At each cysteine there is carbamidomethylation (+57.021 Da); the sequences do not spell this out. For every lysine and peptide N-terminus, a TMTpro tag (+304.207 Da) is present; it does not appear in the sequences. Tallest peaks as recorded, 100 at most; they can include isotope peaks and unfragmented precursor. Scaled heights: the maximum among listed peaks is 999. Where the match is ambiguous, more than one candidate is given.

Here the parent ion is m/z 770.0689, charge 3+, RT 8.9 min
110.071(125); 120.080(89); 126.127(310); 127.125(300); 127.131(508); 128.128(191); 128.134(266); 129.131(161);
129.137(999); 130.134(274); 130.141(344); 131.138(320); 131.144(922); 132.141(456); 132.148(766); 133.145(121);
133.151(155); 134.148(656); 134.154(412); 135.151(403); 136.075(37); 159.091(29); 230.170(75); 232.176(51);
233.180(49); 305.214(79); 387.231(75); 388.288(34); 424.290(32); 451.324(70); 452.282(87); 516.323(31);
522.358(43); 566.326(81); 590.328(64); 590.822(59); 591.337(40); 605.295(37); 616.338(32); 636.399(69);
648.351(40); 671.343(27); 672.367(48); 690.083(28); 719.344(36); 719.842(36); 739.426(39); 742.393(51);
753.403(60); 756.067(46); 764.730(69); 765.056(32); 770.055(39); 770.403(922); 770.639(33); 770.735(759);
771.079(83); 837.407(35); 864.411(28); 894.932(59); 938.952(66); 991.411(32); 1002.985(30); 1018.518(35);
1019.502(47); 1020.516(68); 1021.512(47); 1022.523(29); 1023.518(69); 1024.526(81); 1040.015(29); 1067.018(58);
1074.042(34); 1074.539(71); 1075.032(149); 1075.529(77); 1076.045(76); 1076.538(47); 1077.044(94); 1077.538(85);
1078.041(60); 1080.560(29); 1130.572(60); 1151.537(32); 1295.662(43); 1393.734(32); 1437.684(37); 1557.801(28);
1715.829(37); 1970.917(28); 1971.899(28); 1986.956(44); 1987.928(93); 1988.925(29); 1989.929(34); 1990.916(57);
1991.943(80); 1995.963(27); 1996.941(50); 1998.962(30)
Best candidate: FNWYVDGVEVHNAK + a sodium ion in place of a proton (+21.982 Da) (site open) (prob. 0.90)
Precursor neutral mass: 2307.185 Da
Peak labels: immonium H = 110.071 | immonium F = 120.080 | tag reporter = 126.127 | tag reporter = 127.125 | tag reporter = 127.131 | tag reporter = 128.128 | tag reporter = 128.134 | tag reporter = 129.131 | tag reporter = 129.137 | tag reporter = 130.134 | tag reporter = 130.141 | tag reporter = 131.138 | tag reporter = 131.144 | tag reporter = 132.141 | tag reporter = 132.148 | tag reporter = 133.145 | tag reporter = 133.151 | tag reporter = 134.148 | tag reporter = 134.154 | tag reporter = 135.151 | immonium Y = 136.075 | immonium W = 159.091 | whole tag = 305.214 | y4++ = 387.231 | a1 = 424.290 | y1 = 451.324 | b1 = 452.282 | y2 = 522.358 | b2 = 566.326 | y8++ = 590.328 | y3 = 636.399 | y10 = 1393.734

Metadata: The origin of the sample is Homo sapiens. Conditions of this sample: run type: fraction series; material: spinal cord tissue; extract: high-pH reversed-phase peptide fraction; fraction: 05. Protease: trypsin. Acquisition: HCD on Orbitrap Astral.